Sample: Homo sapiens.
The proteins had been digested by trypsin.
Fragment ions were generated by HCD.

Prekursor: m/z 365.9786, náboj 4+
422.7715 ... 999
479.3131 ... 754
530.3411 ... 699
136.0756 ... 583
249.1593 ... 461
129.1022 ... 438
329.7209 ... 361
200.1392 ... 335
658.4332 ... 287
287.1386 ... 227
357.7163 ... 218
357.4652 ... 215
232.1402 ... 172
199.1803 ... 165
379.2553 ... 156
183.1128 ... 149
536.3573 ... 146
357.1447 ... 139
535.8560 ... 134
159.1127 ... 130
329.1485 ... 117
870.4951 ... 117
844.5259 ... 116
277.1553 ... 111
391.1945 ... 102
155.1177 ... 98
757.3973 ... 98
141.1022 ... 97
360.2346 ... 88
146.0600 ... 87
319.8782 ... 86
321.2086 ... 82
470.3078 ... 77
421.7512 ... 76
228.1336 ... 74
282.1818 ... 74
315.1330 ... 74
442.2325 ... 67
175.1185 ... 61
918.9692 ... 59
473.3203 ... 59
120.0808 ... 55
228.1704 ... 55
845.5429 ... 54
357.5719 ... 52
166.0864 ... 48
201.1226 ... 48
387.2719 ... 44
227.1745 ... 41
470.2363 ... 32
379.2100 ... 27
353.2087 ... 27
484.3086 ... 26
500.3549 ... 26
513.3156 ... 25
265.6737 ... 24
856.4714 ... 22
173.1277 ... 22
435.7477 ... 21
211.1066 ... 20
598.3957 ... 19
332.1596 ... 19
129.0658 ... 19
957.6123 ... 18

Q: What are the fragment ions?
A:
- 175.12: y1+ +R
- 232.14: y2+ +G
- 360.23: y3+ +K
- 473.32: y4+ +I
- 530.34: y5+ +G
- 265.67: y5++
- 658.43: y6+ +K
- 329.72: y6++
- 379.26: y7++ +V
- 422.77: y8++ +S
- 282.18: y8+++
- 957.61: y9+ +I
- 479.31: y9++
- 319.88: y9+++
- 535.86: y10++ +I
- 357.57: y10+++
- 228.13: b2+ +NL
- 391.19: b3+ +Y
- 513.32: y5-NH3+
- 321.21: y6-NH3++
- 470.31: y9-H2O++
- 211.11: b2-NH3+
- 200.14: a2+
- 173.13: internal IS-CO
- 183.11: internal IS-H2O
- 199.18: internal II-CO
- 201.12: internal IS
- 227.17: internal II
- 228.17: internal VK
- 249.16: internal LY-CO
- 277.16: internal LY
- 136.08: immonium Y
- 536.36: y10++ M+1

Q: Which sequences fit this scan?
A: NLYIISVKGIKGR (99%)

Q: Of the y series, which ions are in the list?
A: y1, y2, y3, y4, y5, y6, y7, y8, y9 and y10.

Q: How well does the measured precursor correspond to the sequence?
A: The calculated value is m/z 365.9791, and the resulting error is -1.5 ppm.

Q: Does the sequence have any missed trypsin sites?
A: 2, namely after K8 and K11.